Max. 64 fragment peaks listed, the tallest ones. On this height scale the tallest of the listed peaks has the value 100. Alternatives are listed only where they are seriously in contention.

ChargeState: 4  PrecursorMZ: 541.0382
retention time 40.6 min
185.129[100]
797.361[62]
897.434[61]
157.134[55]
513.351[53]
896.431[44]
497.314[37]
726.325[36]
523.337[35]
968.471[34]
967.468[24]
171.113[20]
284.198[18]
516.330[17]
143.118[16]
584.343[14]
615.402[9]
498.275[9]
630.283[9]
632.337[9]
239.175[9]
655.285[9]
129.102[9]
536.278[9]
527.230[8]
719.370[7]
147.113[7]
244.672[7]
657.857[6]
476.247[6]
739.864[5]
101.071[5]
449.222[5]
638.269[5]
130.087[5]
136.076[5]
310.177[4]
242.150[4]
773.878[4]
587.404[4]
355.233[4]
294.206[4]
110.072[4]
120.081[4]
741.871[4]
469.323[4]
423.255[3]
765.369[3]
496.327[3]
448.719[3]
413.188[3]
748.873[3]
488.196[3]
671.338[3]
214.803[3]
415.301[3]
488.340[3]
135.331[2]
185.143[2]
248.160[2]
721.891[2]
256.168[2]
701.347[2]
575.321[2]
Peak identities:
101.071  Q immonium
120.081  b(2)-NH3(2+)
129.102  y(1)-H2O
130.087  y(1)-NH3
147.113  y(1)
248.160  y(2)
476.247  y(4)
516.330  b(4)
575.321  y(5)
584.343  b(10)(2+)
587.404  a(5)
615.402  b(5)
632.337  y(6)
657.857  b(11)(2+)
701.347  y(7)-H2O
719.370  y(7)
721.891  b(12)(2+)
741.871  y(14)-CH4SO(2+)
765.369  y(14)-NH3(2+)
773.878  y(14)(2+)
Suggested sequence: VRIFVPARNNM(ox)QSGVNNTK
Confidence: 90%
PTMs: oxidation on M11
Molecular formula: C91H153N31O28S
Calculated monoisotopic mass: 2160.1222 Da
Precursor mass error: +0.7 ppm
Backbone bonds with an ion: 10 of 18
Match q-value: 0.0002
From protein: NADH dehydrogenase [ubiquinone] iron-sulfur protein 4, mitochondrial (Ndufs4, Q9CXZ1)
Location: 77-95
Likely also present: IAVAAQNCYK, 2+, precursor 540.78. Ions: b(2) 185.129, b(3) 284.198, y(2) 310.177, b(4) 355.233, y(3) 413.188, y(4) 527.230, y(5) 655.285, y(6) 726.325, y(7) 797.361, y(8) 896.431, y(9) 967.468

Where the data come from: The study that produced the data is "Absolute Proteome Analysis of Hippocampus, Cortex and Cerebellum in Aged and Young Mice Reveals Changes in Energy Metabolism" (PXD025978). In terms of species, the sample is from Mus musculus. Conditions of this sample: strain: C57BL/10J; extract: SDS lysate, MED FASP LysC and trypsin digest. The protease here was trypsin. The measurements used Q Exactive HF as the mass spectrometer and HCD for fragmentation.